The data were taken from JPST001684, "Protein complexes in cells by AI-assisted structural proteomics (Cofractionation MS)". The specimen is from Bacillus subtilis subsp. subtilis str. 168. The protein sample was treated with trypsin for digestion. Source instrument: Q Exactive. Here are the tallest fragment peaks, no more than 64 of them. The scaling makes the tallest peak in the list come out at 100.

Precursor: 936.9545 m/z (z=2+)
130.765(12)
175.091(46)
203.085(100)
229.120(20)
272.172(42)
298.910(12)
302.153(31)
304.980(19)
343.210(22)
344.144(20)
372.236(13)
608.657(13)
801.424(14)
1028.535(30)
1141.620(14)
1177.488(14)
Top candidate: MAVEDADLNITDEIAPR (prob. 90%)
PTMs: none | Molecular formula: C78H129N21O30S | Theoretical neutral mass: 1871.8935 Da | Mass error: +0.5 ppm | Matched intensity: 77% | Bond coverage: 6 of 16 | Protein: 3-oxoacyl-[acyl-carrier-protein] synthase 2 (fabF, O34340) | Species: Bacillus subtilis | Residues whose order the peaks leave open: M1-A2, E4-D7, N9-I14, P16-R17
Explained peaks: y2 = 272.172; y3 = 343.210; y9 = 1028.535; y10 = 1141.620; b2 = 203.085; b3 = 302.153; a2 = 175.091; internal VE = 229.120; internal VED = 344.144